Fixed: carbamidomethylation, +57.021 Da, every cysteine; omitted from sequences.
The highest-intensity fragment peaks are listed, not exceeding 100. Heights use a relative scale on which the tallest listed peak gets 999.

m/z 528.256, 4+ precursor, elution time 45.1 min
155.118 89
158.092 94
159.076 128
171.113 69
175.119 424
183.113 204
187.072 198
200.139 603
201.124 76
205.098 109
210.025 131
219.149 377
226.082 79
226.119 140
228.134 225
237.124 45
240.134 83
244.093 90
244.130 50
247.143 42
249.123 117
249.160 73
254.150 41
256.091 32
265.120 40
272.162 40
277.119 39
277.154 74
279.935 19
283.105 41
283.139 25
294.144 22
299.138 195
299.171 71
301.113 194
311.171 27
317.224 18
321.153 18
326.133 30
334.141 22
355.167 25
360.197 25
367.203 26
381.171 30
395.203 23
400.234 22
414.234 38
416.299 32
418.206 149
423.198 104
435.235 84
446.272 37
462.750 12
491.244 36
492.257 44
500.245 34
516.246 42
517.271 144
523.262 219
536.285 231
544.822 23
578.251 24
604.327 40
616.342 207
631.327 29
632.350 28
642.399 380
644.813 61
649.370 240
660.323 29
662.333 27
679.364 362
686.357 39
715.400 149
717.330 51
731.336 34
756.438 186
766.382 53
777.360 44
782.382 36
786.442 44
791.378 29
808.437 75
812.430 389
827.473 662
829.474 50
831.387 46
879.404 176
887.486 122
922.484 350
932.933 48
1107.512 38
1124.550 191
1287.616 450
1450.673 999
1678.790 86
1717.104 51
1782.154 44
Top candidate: VFGENIYYSDKDRYQGR
Confidence in the match: 0.99
Mods: none | Elemental formula: C94H136N26O30 | Monoisotopic mass: 2108.9916 Da | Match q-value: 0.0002 | Measured neutral mass: 2108.995 Da | Stretches of unproven order: V1-F2, G3-N5, S9-D10, K11-D12, Q15-G16
Marked peaks: 1450.67 y11 | 1287.62 y10 | 175.12 y1 | 219.15 a2 | 679.36 y5 | 922.48 y7 | 523.26 y4 | 301.11 int(GEN) | 1124.55 y9 | 158.09 y1-NH3 | 717.33 y11-NH3(2+) | 777.36 y6-NH3 | 247.14 b2 | 283.11 int(GEN-H2O) | 1107.51 y9-NH3 | 782.38 y12(2+) | 662.33 y5-NH3 | 360.20 y3 | 334.14 int(FGE) | 400.23 int(KDR)
Probably mixed in: NIANPVSLAR, charge 2, m/z 527.80; its peaks: 228.13 b2 | 299.17 b3 | 446.27 y4 | 756.44 y7 | 827.47 y8

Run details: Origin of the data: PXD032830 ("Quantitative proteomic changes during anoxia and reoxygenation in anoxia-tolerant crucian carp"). Sample conditions: organism: Carassius carassius. Digestion protease: trypsin. For these measurements the instrument was Q Exactive.